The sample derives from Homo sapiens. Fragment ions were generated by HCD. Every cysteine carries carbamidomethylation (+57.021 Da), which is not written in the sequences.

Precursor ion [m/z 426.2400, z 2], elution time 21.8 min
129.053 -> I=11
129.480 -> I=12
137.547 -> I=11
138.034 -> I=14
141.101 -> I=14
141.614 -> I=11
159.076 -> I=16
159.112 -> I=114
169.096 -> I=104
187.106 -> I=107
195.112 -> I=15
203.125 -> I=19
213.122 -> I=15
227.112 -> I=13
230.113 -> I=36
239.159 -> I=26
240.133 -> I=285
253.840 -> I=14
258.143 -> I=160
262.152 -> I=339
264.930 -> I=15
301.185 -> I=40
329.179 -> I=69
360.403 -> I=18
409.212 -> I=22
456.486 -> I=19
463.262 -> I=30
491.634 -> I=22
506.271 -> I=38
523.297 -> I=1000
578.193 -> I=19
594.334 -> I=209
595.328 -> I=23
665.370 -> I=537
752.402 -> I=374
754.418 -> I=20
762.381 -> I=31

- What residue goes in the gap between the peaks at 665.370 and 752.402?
  The interval measures 87.032 and matches serine (S), residue mass 87.032.

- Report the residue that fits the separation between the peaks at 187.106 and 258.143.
  The peaks are 71.037 apart, matching alanine (A) with residue mass 71.037.

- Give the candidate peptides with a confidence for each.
  VSAAPPGPR - 99%

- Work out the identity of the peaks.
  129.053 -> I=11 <unknown>
129.480 -> I=12 <unknown>
137.547 -> I=11 <unknown>
138.034 -> I=14 <unknown>
141.101 -> I=14 <unknown>
141.614 -> I=11 <unknown>
159.076 -> I=16 <int. SA>
159.112 -> I=114 <a2>
169.096 -> I=104 <b2-H2O>
187.106 -> I=107 <b2>
195.112 -> I=15 <int. PP>
203.125 -> I=19 <unknown>
213.122 -> I=15 <unknown>
227.112 -> I=13 <unknown>
230.113 -> I=36 <int. SAA>
239.159 -> I=26 <unknown>
240.133 -> I=285 <b3-H2O>
253.840 -> I=14 <unknown>
258.143 -> I=160 <b3>
262.152 -> I=339 <y5(2+)>
264.930 -> I=15 <unknown>
301.185 -> I=40 <a4>
329.179 -> I=69 <b4>
360.403 -> I=18 <unknown>
409.212 -> I=22 <unknown>
456.486 -> I=19 <unknown>
463.262 -> I=30 <unknown>
491.634 -> I=22 <unknown>
506.271 -> I=38 <y5-NH3>
523.297 -> I=1000 <unknown>
578.193 -> I=19 <unknown>
594.334 -> I=209 <y6>
595.328 -> I=23 <unknown>
665.370 -> I=537 <y7>
752.402 -> I=374 <y8>
754.418 -> I=20 <unknown>
762.381 -> I=31 <unknown>